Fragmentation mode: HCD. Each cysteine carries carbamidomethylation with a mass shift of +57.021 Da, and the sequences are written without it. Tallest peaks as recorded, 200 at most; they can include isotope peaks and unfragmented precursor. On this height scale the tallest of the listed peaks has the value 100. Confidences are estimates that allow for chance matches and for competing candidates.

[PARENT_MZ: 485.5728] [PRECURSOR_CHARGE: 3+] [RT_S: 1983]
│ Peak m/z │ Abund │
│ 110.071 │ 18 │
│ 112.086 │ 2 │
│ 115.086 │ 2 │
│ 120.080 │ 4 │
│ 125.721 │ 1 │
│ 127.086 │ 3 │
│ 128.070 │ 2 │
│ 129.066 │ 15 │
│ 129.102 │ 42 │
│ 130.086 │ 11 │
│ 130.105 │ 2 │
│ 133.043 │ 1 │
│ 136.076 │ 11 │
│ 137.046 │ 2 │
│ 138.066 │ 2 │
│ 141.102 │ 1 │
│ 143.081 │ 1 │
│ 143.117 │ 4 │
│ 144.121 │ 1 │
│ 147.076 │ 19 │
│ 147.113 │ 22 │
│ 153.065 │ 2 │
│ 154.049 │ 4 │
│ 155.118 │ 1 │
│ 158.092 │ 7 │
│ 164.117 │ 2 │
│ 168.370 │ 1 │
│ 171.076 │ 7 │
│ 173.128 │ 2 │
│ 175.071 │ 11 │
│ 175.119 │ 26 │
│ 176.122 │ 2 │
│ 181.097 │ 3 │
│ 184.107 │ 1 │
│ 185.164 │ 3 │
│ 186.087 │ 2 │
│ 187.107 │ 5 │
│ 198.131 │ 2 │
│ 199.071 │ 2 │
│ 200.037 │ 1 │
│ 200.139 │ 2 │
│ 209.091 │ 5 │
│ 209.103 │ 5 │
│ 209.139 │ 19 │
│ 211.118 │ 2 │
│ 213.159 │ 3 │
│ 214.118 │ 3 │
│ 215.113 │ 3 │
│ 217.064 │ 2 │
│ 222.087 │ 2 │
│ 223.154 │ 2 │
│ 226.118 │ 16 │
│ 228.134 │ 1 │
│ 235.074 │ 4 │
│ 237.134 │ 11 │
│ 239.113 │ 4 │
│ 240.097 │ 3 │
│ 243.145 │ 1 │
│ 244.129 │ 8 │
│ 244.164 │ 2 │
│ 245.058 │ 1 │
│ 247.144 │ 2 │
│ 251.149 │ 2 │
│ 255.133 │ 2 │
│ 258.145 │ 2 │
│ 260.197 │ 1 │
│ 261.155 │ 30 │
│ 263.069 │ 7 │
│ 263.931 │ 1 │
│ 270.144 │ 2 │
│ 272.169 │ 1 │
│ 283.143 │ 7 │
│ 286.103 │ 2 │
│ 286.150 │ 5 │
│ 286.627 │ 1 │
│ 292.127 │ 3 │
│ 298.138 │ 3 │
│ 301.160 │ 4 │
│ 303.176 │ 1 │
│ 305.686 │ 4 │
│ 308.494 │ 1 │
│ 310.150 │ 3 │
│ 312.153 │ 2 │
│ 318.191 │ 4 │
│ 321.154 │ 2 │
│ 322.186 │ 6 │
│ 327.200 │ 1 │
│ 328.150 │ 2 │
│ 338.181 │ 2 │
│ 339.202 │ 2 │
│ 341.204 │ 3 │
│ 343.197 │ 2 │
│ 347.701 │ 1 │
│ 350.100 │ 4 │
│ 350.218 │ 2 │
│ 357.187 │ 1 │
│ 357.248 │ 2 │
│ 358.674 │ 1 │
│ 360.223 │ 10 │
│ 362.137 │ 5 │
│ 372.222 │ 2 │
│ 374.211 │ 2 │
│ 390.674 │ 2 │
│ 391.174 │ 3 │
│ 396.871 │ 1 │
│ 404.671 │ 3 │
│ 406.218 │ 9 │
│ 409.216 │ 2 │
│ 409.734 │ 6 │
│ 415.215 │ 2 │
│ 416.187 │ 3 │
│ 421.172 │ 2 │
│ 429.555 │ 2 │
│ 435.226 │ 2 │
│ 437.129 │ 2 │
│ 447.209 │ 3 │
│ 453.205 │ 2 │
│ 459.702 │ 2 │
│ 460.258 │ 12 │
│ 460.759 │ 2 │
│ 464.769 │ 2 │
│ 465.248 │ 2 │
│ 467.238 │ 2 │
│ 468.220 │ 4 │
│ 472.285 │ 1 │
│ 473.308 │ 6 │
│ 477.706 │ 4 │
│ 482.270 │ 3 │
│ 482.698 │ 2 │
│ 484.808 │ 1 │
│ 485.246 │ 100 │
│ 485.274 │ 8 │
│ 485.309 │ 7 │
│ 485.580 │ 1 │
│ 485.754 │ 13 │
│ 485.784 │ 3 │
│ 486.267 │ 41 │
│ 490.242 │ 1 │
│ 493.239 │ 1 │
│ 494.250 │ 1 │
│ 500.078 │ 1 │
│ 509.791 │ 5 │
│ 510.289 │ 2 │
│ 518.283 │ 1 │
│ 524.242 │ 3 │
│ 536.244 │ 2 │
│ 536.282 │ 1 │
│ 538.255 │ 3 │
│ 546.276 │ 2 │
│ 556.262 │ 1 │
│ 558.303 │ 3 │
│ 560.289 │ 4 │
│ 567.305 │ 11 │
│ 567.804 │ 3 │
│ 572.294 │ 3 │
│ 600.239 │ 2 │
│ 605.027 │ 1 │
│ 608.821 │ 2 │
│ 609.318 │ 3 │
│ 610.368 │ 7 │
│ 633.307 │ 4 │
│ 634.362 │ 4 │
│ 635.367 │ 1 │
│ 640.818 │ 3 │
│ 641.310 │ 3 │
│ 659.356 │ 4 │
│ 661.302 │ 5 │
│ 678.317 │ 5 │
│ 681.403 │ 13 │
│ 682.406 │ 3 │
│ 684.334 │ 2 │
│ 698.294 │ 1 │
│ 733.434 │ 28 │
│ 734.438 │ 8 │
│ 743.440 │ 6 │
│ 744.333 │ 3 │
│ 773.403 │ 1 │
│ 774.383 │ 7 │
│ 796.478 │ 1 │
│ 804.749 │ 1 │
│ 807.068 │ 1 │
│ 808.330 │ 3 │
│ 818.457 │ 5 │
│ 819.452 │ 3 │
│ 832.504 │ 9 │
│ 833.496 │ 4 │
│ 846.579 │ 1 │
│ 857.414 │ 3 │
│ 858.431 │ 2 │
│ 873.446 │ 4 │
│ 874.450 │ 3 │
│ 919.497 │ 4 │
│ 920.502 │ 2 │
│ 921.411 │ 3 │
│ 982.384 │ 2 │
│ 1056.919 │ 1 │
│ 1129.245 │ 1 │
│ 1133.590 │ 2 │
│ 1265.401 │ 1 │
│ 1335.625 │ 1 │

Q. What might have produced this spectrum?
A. SSM(ox)DVTHAHLVNK
Confidence: secure

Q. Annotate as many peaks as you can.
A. 110.071 (immonium H), 129.102 (y1-H2O), 130.086 (y1-NH3), 130.105 (y1-H2O iso1), 147.076 (a2), 147.113 (y1), 175.071 (b2), 243.145 (y2-H2O), 244.129 (y2-NH3), 261.155 (y2), 305.686 (y5(2+)), 310.150 (internal-THA), 322.186 (internal-AHL), 327.200 (internal-LVN), 338.181 (internal-VTH), 341.204 (y6(2+)), 343.197 (y3-NH3), 350.100 (internal-SM(ox)D), 350.218 (internal-HLV), 360.223 (y3), 362.137 (internal-M(ox)DV), 409.216 (internal-VTHA), 409.734 (y7(2+)), 437.129 (b4), 447.209 (internal-THAH), 453.205 (internal-DVTH), 460.258 (y8(2+)), 460.759 (y8(2+) iso1), 473.308 (y4), 482.698 (b9-H2O(2+)), 509.791 (y9(2+)), 510.289 (y9(2+) iso1), 558.303 (y10-H2O(2+)), 567.305 (y10(2+)), 567.804 (y10(2+) iso1), 608.821 (y11-CH4SO(2+)), 609.318 (y11-CH4SO(2+) iso1), 610.368 (y5), 640.818 (y11(2+)), 681.403 (y6), 682.406 (y6 iso1), 684.334 (y12(2+)), 818.457 (y7), 919.497 (y8), 920.502 (y8 iso1), 1133.590 (y10)

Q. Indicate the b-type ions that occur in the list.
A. b2 and b4.

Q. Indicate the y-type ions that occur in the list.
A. y1, y2, y3, y4, y5, y6, y7, y8, y9, y10, y11 and y12.